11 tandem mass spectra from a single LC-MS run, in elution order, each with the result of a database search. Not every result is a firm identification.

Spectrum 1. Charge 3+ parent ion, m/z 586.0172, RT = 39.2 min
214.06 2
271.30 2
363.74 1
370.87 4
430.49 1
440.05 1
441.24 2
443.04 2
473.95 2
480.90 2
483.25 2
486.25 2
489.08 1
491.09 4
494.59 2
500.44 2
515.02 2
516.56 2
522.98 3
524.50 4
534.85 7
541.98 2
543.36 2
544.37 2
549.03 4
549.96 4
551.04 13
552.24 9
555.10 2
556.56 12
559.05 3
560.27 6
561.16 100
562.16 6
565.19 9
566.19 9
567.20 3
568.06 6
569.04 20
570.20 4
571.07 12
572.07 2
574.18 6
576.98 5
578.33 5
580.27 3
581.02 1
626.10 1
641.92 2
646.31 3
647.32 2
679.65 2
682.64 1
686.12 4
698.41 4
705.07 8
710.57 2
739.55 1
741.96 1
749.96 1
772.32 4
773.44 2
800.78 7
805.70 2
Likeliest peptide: [+57.0215]-VGFLKPVSPKPTSLTK
Probability: 0.35
Close rivals: anything else (0.65)
Annotated peaks:
646.31 → y6
641.92 → y12^2+
569.04 → y11-18^2+

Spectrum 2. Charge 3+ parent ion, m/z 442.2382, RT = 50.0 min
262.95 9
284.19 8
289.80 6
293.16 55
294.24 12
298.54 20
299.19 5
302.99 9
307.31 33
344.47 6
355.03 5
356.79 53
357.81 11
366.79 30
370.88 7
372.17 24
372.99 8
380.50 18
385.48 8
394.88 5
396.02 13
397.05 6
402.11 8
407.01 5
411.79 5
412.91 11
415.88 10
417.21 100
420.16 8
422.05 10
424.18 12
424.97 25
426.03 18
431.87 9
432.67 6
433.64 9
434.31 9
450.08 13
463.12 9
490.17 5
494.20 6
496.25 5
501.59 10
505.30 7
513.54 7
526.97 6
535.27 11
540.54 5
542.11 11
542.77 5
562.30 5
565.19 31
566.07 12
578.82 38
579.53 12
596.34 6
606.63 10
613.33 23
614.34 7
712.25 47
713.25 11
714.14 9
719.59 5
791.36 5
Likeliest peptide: [+57.0215]-LKNSLFDFQR
Probability: 0.30
Close rivals: LK[+57.0215]NSLFDFQR (0.20); anything else (0.50)
The site of the modification is ambiguous.
Annotated peaks (best match):
302.99 → y2
450.08 → y3
565.19 → y4
712.25 → y5
356.79 → y5^2+
299.19 → b2
613.33 → b5
307.31 → b5^2+
566.07 → y4 13C
614.34 → b5 13C
713.25 → y5 13C

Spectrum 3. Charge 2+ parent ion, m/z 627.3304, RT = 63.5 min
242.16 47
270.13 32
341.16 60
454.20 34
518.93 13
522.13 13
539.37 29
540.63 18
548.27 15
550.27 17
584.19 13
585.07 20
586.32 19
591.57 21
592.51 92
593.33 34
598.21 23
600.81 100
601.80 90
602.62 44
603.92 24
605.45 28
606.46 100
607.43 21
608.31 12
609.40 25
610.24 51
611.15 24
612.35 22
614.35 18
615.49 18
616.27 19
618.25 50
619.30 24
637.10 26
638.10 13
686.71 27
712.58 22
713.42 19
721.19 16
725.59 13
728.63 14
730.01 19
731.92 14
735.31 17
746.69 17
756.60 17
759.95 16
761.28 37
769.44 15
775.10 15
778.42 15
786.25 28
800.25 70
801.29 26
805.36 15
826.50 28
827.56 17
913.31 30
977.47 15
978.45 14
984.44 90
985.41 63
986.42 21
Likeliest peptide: [+57.0215]-VIALYDFEAR
Probability: 0.50
Close rivals: anything else (0.50)
Annotated peaks:
522.13 → y4
637.10 → y5
800.25 → y6
913.31 → y7
984.44 → y8
270.13 → b2
341.16 → b3
454.20 → b4
242.16 → a2
618.25 → precursor-18^2+
638.10 → y5 13C
801.29 → y6 13C
985.41 → y8 13C

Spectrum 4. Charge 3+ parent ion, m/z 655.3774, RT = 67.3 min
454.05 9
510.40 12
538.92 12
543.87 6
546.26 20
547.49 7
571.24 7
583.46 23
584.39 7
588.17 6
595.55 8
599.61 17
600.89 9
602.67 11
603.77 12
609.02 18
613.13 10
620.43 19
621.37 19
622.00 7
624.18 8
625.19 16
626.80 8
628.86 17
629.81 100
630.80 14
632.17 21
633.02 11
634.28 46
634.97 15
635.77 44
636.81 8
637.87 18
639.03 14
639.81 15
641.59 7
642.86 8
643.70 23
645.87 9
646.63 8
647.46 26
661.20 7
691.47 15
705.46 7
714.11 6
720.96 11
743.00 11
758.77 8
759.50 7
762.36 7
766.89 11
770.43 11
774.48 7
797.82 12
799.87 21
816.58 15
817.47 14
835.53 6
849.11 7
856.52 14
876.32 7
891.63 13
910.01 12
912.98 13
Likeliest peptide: RLTVLPPELGNLDLTGQK
Probability: 0.99
Close rivals: none
Annotated peaks:
546.26 → y5
774.48 → y7
642.86 → y12^2+
691.47 → y13^2+
583.46 → b5
510.40 → b9^2+
538.92 → b10^2+
759.50 → b7-18
584.39 → b5 13C

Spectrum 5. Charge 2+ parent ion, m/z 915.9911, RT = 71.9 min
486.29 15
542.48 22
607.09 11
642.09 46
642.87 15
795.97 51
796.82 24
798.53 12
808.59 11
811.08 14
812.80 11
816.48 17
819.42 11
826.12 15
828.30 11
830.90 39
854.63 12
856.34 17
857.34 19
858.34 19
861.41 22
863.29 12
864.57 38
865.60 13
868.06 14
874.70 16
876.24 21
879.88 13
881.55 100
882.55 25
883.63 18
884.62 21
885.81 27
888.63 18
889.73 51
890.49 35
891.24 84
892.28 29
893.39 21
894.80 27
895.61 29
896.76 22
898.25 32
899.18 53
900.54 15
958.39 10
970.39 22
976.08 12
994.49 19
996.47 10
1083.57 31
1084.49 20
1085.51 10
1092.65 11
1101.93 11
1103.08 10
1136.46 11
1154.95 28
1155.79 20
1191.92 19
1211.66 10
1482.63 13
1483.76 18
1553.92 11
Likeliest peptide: unknown

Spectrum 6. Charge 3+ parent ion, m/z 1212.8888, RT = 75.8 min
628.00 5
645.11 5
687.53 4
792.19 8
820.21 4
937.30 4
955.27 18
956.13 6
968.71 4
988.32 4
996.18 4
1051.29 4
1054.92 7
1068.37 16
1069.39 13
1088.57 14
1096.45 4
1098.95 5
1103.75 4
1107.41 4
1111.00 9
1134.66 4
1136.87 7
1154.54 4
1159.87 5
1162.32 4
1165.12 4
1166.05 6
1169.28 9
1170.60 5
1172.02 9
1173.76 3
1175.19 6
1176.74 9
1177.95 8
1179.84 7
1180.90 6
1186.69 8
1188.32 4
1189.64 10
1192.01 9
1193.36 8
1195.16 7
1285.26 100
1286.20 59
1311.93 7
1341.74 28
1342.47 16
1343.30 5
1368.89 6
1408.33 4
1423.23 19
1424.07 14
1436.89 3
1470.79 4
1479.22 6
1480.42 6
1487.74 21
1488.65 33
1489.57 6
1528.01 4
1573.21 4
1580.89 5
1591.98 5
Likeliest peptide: [+57.0215]-DGSC[+57.0215]SVEYIPYEAGTYSLNVTYGGHQVPGSPFK
Probability: 0.35
Close rivals: anything else (0.65)
Annotated peaks:
1054.92 → y20^2+
1285.26 → y24^2+
1341.74 → y25^2+
1423.23 → y26^2+
1487.74 → y27^2+
792.19 → b7
955.27 → b8
1068.37 → b9
937.30 → b8-18
956.13 → b8 13C
1069.39 → b9 13C

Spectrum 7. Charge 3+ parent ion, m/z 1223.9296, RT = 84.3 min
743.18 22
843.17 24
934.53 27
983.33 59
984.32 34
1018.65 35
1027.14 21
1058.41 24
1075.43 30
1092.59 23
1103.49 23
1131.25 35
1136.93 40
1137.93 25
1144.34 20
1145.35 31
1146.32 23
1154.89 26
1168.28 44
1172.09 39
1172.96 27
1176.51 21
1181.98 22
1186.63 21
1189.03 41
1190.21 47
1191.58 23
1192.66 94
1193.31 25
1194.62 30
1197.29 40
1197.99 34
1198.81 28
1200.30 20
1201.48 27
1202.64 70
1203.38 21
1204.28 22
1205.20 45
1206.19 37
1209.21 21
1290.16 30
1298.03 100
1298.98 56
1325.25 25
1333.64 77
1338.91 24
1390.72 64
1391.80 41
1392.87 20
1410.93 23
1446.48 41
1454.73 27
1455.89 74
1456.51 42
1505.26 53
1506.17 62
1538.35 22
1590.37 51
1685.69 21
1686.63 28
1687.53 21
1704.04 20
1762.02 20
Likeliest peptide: NFTQGLVEDAPDGSDASPLVHQAEVAQQ[+0.9840]EFLEVK
Probability: 0.40
Close rivals: NFTQGLVEDAPDGSDASPLVHQAEVAQ[+0.9840]QEFLEVK (0.40); anything else (0.20)
The site of the modification is ambiguous.
Annotated peaks (best match):
1092.59 → y9
1191.58 → y10
983.33 → y17^2+
1027.14 → y18^2+
1298.03 → y24^2+
1333.64 → y25^2+
1455.89 → y27^2+
1505.26 → y28^2+
1590.37 → y30^2+
1103.49 → y31^3+
1136.93 → y32^3+
1075.43 → b10
1058.41 → b10-17
1686.63 → b17-18
1704.04 → b32-18^2+
1687.53 → b17-18 13C

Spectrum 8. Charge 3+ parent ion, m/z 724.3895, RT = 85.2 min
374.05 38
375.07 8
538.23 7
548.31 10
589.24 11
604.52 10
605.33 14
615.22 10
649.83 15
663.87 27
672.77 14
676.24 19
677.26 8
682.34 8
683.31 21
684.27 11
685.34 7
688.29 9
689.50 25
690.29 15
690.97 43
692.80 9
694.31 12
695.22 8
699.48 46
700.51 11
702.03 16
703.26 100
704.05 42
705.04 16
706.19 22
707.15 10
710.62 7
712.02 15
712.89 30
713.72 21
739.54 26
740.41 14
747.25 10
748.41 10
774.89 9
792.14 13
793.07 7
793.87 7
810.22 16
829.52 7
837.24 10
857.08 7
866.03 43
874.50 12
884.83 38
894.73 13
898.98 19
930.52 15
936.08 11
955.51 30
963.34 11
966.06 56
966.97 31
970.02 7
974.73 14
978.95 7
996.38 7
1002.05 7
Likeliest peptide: LTSDPAVQAIVLDTASDVLDK
Probability: 0.85
Close rivals: anything else (0.15)
Annotated peaks:
589.24 → y5
676.24 → y6
747.25 → y7
963.34 → y9
793.87 → y15^2+
829.52 → y16^2+
978.95 → y19^2+
996.38 → b10
548.31 → b11^2+
712.89 → b14^2+
792.14 → b16^2+
898.98 → b18^2+
955.51 → b19^2+
970.02 → y19-18^2+
677.26 → y6 13C

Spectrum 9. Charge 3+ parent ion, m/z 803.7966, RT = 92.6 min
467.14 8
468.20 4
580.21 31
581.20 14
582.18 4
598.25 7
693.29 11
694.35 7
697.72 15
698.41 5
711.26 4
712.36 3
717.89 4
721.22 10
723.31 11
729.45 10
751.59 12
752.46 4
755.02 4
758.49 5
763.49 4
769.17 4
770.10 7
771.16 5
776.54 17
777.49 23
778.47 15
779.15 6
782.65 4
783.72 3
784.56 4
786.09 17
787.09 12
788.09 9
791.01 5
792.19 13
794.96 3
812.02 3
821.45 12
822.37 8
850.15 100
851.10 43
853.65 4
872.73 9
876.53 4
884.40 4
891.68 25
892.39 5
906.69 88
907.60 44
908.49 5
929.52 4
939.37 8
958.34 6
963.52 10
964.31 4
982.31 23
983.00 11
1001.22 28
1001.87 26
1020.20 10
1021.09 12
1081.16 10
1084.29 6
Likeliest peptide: ELQNLIGAINQLNVLTKE[+57.0215]LTK
Probability: 0.40
Close rivals: ELQNLIGAINQLNVLTK[+57.0215]ELTK (0.30); anything else (0.30)
The site of the modification is ambiguous.
Annotated peaks (best match):
776.54 → y6
729.45 → y12^2+
786.09 → y13^2+
850.15 → y15^2+
906.69 → y16^2+
963.52 → y17^2+
1020.20 → y18^2+
1084.29 → y19^2+
723.31 → y19^3+
598.25 → b5
758.49 → y6-18
467.14 → b4-18
580.21 → b5-18
821.45 → y14^2+ or b8-18
581.20 → b5-18 13C

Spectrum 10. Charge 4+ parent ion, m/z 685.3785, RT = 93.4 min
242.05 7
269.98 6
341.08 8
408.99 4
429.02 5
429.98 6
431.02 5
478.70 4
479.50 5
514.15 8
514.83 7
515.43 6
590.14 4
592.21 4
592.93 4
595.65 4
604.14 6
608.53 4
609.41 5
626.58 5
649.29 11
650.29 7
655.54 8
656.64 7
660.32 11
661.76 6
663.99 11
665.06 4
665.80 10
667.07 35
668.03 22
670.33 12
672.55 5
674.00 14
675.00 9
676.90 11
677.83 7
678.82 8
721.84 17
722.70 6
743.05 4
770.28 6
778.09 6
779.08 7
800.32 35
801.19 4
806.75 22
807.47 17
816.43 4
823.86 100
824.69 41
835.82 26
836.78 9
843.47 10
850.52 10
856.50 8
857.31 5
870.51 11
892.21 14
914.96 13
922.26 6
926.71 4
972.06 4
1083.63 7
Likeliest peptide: [+57.0215]-IVAPELYIAVGISGAIQHLAGMKDSK
Probability: 0.60
Close rivals: anything else (0.40)
Annotated peaks:
721.84 → y14^2+
806.75 → y16^2+
856.50 → y17^2+
892.21 → y18^2+
800.32 → y23^3+
823.86 → y24^3+
341.08 → b3
843.47 → b7
835.82 → b24^3+

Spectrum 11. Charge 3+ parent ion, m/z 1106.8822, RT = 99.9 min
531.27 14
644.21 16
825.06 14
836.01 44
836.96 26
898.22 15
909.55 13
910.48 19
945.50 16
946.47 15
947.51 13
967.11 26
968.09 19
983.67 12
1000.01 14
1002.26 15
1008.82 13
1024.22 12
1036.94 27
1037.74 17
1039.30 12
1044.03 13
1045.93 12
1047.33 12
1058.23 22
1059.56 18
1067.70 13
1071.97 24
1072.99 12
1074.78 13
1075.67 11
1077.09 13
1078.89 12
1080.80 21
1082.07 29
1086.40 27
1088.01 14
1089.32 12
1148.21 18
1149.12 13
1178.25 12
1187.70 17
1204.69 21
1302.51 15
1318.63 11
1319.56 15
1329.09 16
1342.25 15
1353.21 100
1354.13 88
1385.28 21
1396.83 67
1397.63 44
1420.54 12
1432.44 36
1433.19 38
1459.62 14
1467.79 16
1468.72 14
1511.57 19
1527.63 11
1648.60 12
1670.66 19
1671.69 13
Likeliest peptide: SPLSAASPAELPTEGAFPDGVEDISTLLADVAR and a sodium ion in place of a proton (+21.982 Da), position not fixed by the fragments
Probability: 0.40
Close rivals: anything else (0.60)
Annotated peaks:
531.27 → y5
644.21 → y6
945.50 → y9
1302.51 → y12
836.01 → y16^2+
909.55 → y17^2+
1148.21 → y22^2+
1353.21 → y26^2+
1396.83 → y27^2+
1432.44 → y28^2+
1467.79 → y29^2+
1511.57 → y30^2+
1648.60 → b17
825.06 → b17^2+
1187.70 → b24^2+
1000.01 → b21-18^2+
1204.69 → y23^2+ or b13-18

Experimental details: Proteins were digested with trypsin. The experiment used CID for fragmentation. Fragments were measured at unit resolution, so match them within 0.5 m/z.